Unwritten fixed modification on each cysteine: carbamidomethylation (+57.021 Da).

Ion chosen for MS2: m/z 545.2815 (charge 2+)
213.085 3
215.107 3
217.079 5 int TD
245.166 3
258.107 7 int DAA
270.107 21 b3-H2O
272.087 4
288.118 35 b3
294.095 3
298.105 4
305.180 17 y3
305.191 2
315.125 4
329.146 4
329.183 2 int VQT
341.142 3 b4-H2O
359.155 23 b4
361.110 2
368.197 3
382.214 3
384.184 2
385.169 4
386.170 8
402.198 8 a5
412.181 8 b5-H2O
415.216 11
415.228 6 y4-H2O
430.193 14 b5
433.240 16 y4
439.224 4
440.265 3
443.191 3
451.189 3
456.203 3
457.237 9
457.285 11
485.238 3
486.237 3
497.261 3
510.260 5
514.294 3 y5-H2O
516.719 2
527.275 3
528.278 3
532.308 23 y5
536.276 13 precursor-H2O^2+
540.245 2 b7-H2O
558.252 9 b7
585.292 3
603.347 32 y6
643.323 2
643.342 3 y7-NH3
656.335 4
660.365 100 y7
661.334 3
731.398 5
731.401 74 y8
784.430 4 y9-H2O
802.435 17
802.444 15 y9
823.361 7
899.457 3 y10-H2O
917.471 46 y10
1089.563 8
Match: ATDAAGAVQTGK
Posterior probability: 0.99
Mods: none; Calculated mass: 1088.5462 Da; Share of listed intensity explained: 74%; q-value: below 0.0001; Protein match: Uncharacterized protein (CCNA_00636, A0A0H3C692); Protein positions: 202-213; Neutral mass: 1088.548 Da; Residues the ladder does not order: A1-T2, T10-K12

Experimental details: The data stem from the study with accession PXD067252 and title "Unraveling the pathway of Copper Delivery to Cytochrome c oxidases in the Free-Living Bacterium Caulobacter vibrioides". Taxonomy: Caulobacter vibrioides NA1000. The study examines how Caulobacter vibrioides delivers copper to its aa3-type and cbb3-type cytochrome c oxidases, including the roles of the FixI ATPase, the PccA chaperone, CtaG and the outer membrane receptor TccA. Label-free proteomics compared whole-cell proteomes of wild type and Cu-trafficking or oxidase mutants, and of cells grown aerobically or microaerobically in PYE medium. Experimental condition: strain: NA1000; material: whole cells. Protease: trypsin. The measurements were made on timsTOF Pro.